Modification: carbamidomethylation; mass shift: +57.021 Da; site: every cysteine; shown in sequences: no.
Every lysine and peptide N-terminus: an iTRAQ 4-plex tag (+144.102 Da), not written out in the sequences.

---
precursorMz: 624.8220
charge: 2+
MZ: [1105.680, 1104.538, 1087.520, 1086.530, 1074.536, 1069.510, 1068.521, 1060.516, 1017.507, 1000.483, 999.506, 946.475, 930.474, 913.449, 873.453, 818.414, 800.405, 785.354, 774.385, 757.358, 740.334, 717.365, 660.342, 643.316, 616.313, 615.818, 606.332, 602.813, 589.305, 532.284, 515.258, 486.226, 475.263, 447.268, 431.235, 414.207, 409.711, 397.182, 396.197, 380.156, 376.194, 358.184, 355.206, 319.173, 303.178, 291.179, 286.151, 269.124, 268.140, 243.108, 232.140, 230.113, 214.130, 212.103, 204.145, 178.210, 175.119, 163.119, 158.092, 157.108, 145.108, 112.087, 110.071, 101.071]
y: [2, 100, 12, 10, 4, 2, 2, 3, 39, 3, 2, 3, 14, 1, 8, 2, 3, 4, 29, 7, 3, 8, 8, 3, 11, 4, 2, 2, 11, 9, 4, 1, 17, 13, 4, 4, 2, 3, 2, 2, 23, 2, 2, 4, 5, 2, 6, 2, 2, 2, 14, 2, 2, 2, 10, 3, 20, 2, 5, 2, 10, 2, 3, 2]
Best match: SSGVNQTQQR (very high, 99%)
Monoisotopic mass: 1247.6340 Da; Precursor error: -3.7 ppm; Explained intensity: 66%; Bond coverage: 9 of 9; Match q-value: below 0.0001; Species: Mus musculus
Peak labels:
1017.507: y9+
774.385: y6+
376.194: b3+
175.119: y1+
475.263: b4+
232.140: b1+
930.474: y8+
447.268: a4+
589.305: b5+
616.313: precursor-NH3++
145.108: tag ion
204.145: a1+
532.284: y4+
660.342: y5+
717.365: b6+
873.453: y7+
757.358: y6-NH3+
286.151: y2-NH3+
158.092: y1-NH3+
303.178: y2+
431.235: y3+
319.173: b2+
1074.536: b9+
414.207: y3-NH3+
615.818: precursor-H2O++
515.258: y4-NH3+
1000.483: y9-NH3+
946.475: b8+
800.405: b7-H2O+
643.316: y5-NH3+
243.108: NQ internal
818.414: b7+
230.113: QT internal
358.184: b3-H2O+
101.071: imm Q
212.103: QT-H2O internal
157.108: y1-H2O+
112.087: imm R-NH3
291.179: a2+
913.449: y8-NH3+

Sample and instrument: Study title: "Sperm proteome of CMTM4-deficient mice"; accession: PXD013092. The sample derives from Mus musculus. The sample: material: sperm; itraq mix: Cmtm4 knockout and wild type. Enzyme used for proteolysis: trypsin. Spectra were acquired on Q Exactive.